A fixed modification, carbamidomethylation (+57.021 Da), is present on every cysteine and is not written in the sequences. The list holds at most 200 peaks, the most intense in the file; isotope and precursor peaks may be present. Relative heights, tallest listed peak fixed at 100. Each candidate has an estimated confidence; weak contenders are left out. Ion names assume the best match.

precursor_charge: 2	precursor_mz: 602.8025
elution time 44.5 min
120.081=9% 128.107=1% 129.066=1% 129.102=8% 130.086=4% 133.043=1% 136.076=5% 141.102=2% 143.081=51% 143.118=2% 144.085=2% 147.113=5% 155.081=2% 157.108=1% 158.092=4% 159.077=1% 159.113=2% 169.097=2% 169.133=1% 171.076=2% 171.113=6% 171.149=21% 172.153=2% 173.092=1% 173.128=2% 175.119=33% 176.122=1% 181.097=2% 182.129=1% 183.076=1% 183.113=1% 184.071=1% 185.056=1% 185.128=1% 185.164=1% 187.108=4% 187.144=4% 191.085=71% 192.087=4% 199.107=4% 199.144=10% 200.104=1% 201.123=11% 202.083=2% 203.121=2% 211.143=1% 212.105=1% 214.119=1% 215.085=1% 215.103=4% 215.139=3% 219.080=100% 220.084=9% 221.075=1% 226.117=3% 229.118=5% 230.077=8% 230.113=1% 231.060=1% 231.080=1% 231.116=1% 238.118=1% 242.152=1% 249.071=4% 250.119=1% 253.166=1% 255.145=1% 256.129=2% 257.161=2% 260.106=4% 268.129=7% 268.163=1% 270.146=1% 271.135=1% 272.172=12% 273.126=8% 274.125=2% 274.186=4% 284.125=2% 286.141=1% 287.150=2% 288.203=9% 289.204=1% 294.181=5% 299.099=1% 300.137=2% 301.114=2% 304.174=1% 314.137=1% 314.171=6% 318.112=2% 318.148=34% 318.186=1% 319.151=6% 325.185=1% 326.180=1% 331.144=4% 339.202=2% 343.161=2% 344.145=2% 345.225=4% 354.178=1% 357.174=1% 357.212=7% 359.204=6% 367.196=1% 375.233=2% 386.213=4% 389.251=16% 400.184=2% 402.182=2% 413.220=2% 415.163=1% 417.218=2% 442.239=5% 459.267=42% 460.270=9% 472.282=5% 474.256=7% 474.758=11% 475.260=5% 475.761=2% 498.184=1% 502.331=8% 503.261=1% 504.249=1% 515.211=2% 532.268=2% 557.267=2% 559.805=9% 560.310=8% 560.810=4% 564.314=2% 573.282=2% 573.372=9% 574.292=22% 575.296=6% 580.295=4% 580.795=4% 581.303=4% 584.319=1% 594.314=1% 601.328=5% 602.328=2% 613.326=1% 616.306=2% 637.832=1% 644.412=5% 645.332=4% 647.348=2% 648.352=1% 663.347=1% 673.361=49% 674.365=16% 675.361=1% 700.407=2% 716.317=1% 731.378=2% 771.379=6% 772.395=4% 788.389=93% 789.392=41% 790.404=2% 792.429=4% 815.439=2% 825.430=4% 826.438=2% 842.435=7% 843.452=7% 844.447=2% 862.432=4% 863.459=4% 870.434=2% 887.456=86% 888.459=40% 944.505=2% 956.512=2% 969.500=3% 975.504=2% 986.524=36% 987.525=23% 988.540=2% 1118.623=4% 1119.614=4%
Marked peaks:
175.119  y1 +R
274.186  y2 +V
345.225  y3 +A
459.267  y4 +N
574.292  y5 +D
673.361  y6 +V
788.389  y7 +D
887.456  y8 +V
986.524  y9 +V
219.080  b2 +SM
318.148  b3 +V
417.218  b4 +V
157.108  y1-H2O
158.092  y1-NH3
257.161  y2-NH3
442.239  y4-NH3
557.267  y5-NH3
870.434  y8-NH3
969.500  y9-NH3
300.137  b3-H2O
191.085  a2
143.118  int. AV-CO
171.113  int. AV
171.149  int. VV-CO
187.108  int. VD-CO
199.144  int. VV
202.083  int. DN-CO
203.121  int. MV-CO
215.103  int. VD
230.077  int. DN
231.116  int. MV
301.114  int. DNA
314.171  int. VVD
400.184  int. VDNA
172.153  int. VV-CO M+1
176.122  y1 M+1
192.087  a2 M+1
220.084  b2 M+1
231.080  int. DN M+1
319.151  b3 M+1
460.270  y4 M+1
575.296  y5 M+1
674.365  y6 M+1
675.361  y6 M+2
789.392  y7 M+1
790.404  y7 M+2
888.459  y8 M+1
987.525  y9 M+1
988.540  y9 M+2
Matches:
* SMVVDVDNAVR (near certain, 99%)
Molecular formula: C49H85N15O18S
Calculated monoisotopic mass: 1203.5918 Da
Precursor error: -1.1 ppm
Share of listed intensity explained: 64%
Protein match: UPF0603 protein Rv2345 (Rv2345, P9WFJ5)
Protein positions: 222-232

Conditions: The sample comes from Mycobacterium tuberculosis TBR27. The sample: material: inner membrane domain fraction; medium: Middlebrook 7H9 with OADC. Cleaved with trypsin. For these measurements the instrument was Q Exactive.